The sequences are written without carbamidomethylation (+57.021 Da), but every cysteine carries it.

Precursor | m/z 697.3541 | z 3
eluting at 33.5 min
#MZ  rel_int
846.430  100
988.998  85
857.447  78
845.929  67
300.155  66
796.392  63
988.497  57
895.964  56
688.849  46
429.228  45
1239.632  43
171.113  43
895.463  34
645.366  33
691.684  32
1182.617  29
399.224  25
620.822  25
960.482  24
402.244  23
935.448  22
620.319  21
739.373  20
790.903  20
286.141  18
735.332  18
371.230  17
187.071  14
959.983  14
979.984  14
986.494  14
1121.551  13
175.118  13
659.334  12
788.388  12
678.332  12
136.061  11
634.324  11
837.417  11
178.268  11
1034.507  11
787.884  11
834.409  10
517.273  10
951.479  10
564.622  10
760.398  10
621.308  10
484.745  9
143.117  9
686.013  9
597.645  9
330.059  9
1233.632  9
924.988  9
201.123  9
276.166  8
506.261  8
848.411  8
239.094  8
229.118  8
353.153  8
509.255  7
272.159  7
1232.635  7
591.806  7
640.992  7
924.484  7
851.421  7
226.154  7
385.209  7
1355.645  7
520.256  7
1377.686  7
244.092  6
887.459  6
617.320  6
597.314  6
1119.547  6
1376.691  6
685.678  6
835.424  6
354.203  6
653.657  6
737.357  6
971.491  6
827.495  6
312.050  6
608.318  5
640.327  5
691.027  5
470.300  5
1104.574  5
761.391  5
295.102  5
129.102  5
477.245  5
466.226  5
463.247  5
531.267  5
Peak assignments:
175.118	y1 +R
402.244	y3 +NI
517.273	y4 +D
645.366	y5 +K
760.398	y6 +D
857.447	y7 +P
429.228	y7++
986.494	y8 +E
1182.617	y10 +PV
591.806	y10++
1239.632	y11 +G
620.319	y11++
1376.691	y12 +H
688.849	y12++
739.373	y13++ +T
796.392	y14++ +N
845.929	y15++ +V
895.463	y16++ +V
597.314	y16+++
959.983	y17++ +E
640.327	y17+++
988.497	y18++ +G
659.334	y18+++
171.113	b2 +LG
300.155	b3 +E
399.224	b4 +V
1232.635	b12
484.745	y8-H2O++
787.884	y14-NH3++
837.417	y15-NH3++
951.479	y17-NH3++
979.984	y18-NH3++
143.117	a2
272.159	a3
371.230	a4
691.027	precursor-H2O+++
187.071	int(GE)
201.123	int(EV-CO)
229.118	int(EV)
286.141	int(GEV)
385.209	int(GEVV)
597.645	y16+++ iso1
620.822	y11++ iso1
788.388	y14-NH3++ iso1
846.430	y15++ iso1
895.964	y16++ iso1
960.482	y17++ iso1
988.998	y18++ iso1
1233.632	b12 iso1
1377.686	y12 iso1
Peptide matches:
- LGEVVNTHGPVEPDKDNIR as its M+1 isotope (70%)
- LGEVVN[+0.9840]THGPVEPDKDNIR (10%)
A deamidated peptide is hard to tell from a heavier isotope of the unmodified one.
Precursor neutral mass: 2089.040 Da (M+1 peak)

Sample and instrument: Origin (species): Mus musculus. The digest was prepared with trypsin. Run on Orbitrap Fusion Lumos, fragmented with HCD.